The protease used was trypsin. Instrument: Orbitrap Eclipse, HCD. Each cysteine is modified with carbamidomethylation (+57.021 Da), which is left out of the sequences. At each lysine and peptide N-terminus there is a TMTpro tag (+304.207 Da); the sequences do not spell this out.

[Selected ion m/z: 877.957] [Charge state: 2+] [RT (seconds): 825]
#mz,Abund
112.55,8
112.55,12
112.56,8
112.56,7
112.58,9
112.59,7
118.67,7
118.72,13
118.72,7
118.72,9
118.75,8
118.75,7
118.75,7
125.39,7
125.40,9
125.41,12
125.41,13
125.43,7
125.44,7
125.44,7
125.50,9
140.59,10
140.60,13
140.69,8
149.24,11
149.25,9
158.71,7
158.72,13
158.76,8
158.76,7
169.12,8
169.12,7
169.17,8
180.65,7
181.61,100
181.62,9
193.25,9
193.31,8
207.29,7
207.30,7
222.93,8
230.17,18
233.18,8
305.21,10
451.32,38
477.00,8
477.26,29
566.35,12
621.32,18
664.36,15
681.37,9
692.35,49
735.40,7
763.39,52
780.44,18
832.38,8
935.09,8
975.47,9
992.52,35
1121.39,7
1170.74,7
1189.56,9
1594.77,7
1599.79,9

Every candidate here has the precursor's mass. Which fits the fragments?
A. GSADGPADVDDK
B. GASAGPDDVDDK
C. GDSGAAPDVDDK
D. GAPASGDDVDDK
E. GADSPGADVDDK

Answer: C, GDSGAAPDVDDK. The b and y ion matches total 7 for A, 6 for B, 11 for C, 6 for D and 6 for E.

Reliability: 99%
Fragment matches:
intact tag	305.21
y1	451.32
b2	477.26
y2	566.35
b4	621.32
a5	664.36
y3	681.37
b5	692.35
a6	735.40
b6	763.39
y4	780.44
b8	975.47
y6	992.52
b10	1189.56